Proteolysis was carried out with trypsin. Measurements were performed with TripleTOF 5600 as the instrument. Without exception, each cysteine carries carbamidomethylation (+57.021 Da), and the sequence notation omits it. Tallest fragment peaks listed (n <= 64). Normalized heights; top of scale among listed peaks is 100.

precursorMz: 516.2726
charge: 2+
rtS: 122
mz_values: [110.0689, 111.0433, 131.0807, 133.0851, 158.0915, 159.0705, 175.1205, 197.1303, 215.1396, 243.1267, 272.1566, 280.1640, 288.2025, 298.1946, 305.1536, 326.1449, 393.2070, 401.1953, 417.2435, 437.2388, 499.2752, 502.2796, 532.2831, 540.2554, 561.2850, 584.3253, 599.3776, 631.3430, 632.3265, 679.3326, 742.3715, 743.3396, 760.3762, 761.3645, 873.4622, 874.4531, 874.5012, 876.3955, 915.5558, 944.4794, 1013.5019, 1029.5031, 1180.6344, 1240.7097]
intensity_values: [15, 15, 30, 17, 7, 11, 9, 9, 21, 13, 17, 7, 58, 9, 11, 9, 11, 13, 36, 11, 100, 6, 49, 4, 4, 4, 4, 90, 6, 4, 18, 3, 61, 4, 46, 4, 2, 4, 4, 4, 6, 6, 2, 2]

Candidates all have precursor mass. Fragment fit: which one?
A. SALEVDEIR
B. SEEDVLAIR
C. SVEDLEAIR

The answer is A, SALEVDEIR. Matching the b and y ions to the spectrum gives 10 for A, 2 for B and 2 for C.

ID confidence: confident
Explained peaks:
131.08: a2
158.09: y1-NH3
175.12: y1
272.16: b3
288.20: y2
401.20: b4
417.24: y3
437.24: y7++
532.28: y4
631.34: y5
742.37: y6-H2O
760.38: y6
873.46: y7